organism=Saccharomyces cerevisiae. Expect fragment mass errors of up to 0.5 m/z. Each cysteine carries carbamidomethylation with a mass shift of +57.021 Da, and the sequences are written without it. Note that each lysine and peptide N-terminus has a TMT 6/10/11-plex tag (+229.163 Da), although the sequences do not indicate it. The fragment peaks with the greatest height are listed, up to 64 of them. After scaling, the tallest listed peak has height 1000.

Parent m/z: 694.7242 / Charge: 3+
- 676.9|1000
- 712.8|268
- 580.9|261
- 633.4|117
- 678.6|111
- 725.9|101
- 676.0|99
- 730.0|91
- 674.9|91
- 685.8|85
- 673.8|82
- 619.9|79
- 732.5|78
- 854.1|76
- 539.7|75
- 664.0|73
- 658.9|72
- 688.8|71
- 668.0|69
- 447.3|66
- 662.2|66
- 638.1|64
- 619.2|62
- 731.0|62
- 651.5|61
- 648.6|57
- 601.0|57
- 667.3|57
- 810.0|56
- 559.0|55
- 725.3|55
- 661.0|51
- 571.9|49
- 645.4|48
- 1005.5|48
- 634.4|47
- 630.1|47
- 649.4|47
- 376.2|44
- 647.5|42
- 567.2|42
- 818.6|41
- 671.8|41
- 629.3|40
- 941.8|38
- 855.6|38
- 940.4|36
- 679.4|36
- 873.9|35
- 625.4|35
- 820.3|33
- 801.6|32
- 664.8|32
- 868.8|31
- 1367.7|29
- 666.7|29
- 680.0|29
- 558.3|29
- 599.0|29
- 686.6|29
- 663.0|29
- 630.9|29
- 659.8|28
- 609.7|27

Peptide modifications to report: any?
No, nothing to report.

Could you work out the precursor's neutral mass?
With 1.00728 as the proton mass, (m/z − 1.00728) × 3 = 2081.151 Da.

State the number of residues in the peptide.
Number of residues: 14.

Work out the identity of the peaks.
376.2,y_1
447.3,y_2
571.9,y_7++
633.4,y_3
634.4,y_3 M+1
676.0,b_10++
676.9,y_9++
725.9,b_11++
732.5,y_4
818.6,b_12++
854.1,b_13++
940.4,b_7
1005.5,y_6

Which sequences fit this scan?
STPSQPIHCIVWAK (secure, 99%)

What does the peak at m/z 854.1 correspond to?
m/z 854.1 is due to b_13++, that is, the first 13 residues (STPSQPIHCIVWA), charge 2+.

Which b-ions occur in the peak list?
b7, b10, b11, b12 and b13.

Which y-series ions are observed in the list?
y1, y2, y3, y4, y6, y7 and y9.

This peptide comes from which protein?
Ubiquitin-activating enzyme E1-like (UBA2, P52488), residues 181 to 194.